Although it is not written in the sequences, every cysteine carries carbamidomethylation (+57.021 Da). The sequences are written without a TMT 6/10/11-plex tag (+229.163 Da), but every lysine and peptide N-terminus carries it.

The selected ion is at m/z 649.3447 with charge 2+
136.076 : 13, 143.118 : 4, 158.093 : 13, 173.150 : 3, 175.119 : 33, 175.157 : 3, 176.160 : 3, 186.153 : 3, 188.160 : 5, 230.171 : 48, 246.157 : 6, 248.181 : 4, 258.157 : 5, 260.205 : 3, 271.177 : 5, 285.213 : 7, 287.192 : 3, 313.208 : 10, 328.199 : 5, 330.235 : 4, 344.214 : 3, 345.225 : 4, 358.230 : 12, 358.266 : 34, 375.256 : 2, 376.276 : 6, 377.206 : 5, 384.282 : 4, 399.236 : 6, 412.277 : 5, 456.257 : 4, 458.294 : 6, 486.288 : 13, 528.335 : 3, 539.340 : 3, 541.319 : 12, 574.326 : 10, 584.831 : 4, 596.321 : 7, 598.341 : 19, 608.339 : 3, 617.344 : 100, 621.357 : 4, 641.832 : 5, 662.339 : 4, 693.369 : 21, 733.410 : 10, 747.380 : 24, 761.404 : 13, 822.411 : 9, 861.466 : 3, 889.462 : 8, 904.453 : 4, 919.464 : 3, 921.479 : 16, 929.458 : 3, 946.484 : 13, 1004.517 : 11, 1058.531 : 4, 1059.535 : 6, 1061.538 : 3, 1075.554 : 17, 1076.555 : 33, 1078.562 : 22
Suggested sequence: M[+15.9949]VEGYQGLR, almost certain
Elemental formula: C53[13C]4H93N14[15N]O17S | Precursor error: +3.8 ppm | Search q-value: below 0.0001 | Taxon: Mus musculus | Precursor neutral mass: 1296.675 Da
Assigned peaks:
136.076 : 13 = immonium Y, 143.118 : 4 = unassigned, 158.093 : 13 = y1-NH3+, 173.150 : 3 = unassigned, 175.119 : 33 = y1+, 175.157 : 3 = unassigned, 176.160 : 3 = unassigned, 186.153 : 3 = unassigned, 188.160 : 5 = unassigned, 230.171 : 48 = whole tag, 246.157 : 6 = unassigned, 248.181 : 4 = unassigned, 258.157 : 5 = unassigned, 260.205 : 3 = unassigned, 271.177 : 5 = y2-NH3+, 285.213 : 7 = unassigned, 287.192 : 3 = unassigned, 313.208 : 10 = unassigned, 328.199 : 5 = y3-NH3+, 330.235 : 4 = unassigned, 344.214 : 3 = unassigned, 345.225 : 4 = y3+, 358.230 : 12 = unassigned, 358.266 : 34 = unassigned, 375.256 : 2 = unassigned, 376.276 : 6 = unassigned, 377.206 : 5 = b1+, 384.282 : 4 = unassigned, 399.236 : 6 = unassigned, 412.277 : 5 = b2-CH4SO+, 456.257 : 4 = y4-NH3+, 458.294 : 6 = unassigned, 486.288 : 13 = unassigned, 528.335 : 3 = unassigned, 539.340 : 3 = unassigned, 541.319 : 12 = b3-CH4SO+, 574.326 : 10 = unassigned, 584.831 : 4 = unassigned, 596.321 : 7 = unassigned, 598.341 : 19 = b4-CH4SO+, 608.339 : 3 = unassigned, 617.344 : 100 = parent-CH4SO++, 621.357 : 4 = unassigned, 641.832 : 5 = unassigned, 662.339 : 4 = b4+, 693.369 : 21 = y6+, 733.410 : 10 = unassigned, 747.380 : 24 = unassigned, 761.404 : 13 = b5-CH4SO+, 822.411 : 9 = y7+, 861.466 : 3 = unassigned, 889.462 : 8 = b6-CH4SO+, 904.453 : 4 = y8-NH3+, 919.464 : 3 = unassigned, 921.479 : 16 = y8+, 929.458 : 3 = unassigned, 946.484 : 13 = b7-CH4SO+, 1004.517 : 11 = unassigned, 1058.531 : 4 = unassigned, 1059.535 : 6 = unassigned, 1061.538 : 3 = unassigned, 1075.554 : 17 = unassigned, 1076.555 : 33 = unassigned, 1078.562 : 22 = unassigned

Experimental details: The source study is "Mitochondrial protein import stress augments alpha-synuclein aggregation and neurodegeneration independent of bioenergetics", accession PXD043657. Species of origin: Mus musculus. Sample conditions: material: spinal cord, Triton X-100 insoluble fraction; extract: 0.5% Triton X-100 insoluble fraction. Digested with trypsin. Recorded on Orbitrap Fusion Lumos.